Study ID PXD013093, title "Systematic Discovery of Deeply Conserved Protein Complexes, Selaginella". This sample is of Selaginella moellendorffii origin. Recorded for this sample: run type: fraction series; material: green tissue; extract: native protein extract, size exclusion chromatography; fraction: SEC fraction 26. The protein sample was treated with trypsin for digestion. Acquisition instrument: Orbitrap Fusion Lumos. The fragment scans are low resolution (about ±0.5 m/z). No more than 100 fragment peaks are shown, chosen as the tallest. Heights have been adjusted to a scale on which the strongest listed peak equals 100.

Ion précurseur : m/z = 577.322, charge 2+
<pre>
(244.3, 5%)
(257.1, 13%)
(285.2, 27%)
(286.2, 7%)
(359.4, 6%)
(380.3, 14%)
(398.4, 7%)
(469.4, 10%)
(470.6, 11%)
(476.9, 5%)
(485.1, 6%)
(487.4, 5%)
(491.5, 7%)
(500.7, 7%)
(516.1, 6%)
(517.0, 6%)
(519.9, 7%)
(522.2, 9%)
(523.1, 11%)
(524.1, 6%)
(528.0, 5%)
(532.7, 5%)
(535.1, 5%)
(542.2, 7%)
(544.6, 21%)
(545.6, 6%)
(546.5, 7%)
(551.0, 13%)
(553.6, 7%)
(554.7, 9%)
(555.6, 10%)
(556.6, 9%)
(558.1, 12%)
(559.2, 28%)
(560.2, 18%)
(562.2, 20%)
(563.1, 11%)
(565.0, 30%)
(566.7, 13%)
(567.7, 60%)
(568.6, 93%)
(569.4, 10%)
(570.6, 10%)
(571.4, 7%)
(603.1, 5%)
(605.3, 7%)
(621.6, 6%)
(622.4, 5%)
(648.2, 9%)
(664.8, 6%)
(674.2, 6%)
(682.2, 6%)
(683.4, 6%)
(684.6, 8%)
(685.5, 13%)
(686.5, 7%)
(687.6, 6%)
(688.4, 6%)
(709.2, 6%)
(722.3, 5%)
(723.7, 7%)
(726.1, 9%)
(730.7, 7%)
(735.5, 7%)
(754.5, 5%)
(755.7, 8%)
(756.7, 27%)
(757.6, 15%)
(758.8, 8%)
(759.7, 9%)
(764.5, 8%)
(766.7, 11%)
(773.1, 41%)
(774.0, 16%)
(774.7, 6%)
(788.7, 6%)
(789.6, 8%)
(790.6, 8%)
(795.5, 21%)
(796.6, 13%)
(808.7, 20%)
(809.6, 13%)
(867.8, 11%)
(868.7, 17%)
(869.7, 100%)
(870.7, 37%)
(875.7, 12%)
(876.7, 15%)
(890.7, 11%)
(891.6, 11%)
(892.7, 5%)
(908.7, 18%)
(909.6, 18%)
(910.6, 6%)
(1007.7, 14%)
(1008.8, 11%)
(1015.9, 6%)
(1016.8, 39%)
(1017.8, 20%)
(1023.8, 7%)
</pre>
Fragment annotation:
y3	359.4
y6	685.5
y7	756.7
y8	869.7
y9	1016.8
b2	285.2
b3	398.4
b4	469.4
b7	795.5
b8	908.7
b9	1007.7
y5-H2O	553.6
b3-H2O	380.3
b8-NH3	891.6
prec-H2O^2	568.6
y6+i	686.5
y7+i	757.6
b7+i	796.6
y8+i	870.7
b8-NH3+i	892.7
b9+i	1008.8
y9+i	1017.8
What it could be:
1) HFLANPDLVK, confident
Calculated monoisotopic mass: 1152.6291 Da
Matched intensity: 39%
Backbone bonds with an ion: 7 of 9
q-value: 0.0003
Order not fixed by the main ion series: N5-D7